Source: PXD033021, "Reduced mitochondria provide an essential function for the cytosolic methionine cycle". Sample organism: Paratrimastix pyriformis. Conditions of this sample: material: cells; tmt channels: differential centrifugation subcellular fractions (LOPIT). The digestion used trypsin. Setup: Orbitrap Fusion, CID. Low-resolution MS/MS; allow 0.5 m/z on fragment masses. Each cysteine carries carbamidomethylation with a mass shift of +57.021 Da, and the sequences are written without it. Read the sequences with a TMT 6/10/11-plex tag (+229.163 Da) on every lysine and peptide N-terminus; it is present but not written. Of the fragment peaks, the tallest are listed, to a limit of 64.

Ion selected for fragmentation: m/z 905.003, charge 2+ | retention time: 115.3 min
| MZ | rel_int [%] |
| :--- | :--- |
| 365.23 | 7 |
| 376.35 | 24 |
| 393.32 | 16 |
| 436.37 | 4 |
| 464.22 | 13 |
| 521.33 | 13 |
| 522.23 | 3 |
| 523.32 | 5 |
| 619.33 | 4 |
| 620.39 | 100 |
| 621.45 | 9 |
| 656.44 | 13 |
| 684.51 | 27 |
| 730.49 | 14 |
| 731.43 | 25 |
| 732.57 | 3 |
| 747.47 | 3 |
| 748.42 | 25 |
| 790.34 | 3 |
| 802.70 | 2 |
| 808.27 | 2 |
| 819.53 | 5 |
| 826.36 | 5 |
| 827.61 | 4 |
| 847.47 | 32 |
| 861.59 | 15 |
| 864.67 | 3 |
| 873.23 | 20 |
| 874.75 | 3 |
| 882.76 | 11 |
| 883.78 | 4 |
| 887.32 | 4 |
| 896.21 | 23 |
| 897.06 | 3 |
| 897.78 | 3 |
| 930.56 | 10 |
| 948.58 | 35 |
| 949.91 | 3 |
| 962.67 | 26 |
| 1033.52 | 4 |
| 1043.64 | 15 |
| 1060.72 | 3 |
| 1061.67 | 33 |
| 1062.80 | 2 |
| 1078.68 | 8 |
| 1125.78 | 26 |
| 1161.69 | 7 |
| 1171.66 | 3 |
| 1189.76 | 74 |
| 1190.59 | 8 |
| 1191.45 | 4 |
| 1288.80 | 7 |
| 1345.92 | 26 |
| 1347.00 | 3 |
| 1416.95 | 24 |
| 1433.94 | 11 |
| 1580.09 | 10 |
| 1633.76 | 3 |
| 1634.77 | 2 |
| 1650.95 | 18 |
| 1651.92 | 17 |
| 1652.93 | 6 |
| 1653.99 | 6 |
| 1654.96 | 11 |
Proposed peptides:
1. YAGYYTIQPFK 99%
Modifications: only the fixed ones
Formula: C83[13C]8H131N15[15N]2O21
Intensity explained: 80%
Protein match: Sphingomyelin phosphodiesterase (PAPYR_5773, A0ABQ8UMJ5)
Neutral mass: 1807.991 Da
Assignments: 376.35 is y1; 523.32 is y2; 620.39 is y3; 748.42 is y4; 861.59 is y5; 962.67 is y6; 1125.78 is y7; 1288.80 is y8; 1345.92 is y9; 1416.95 is y10; 393.32 is b1; 464.22 is b2; 521.33 is b3; 684.51 is b4; 847.47 is b5; 948.58 is b6; 1061.67 is b7; 1189.76 is b8; 1433.94 is b10; 730.49 is y4-H2O; 731.43 is y4-NH3; 930.56 is b6-H2O; 1043.64 is b7-H2O; 1171.66 is b8-H2O; 365.23 is a1; 436.37 is a2; 656.44 is a4; 819.53 is a5; 1161.69 is a8; 896.21 is precursor-H2O²⁺; 522.23 is b3 13C; 621.45 is y3 13C; 732.57 is y4-NH3 13C; 1062.80 is b7 13C; 1190.59 is b8 13C; 1347.00 is y9 13C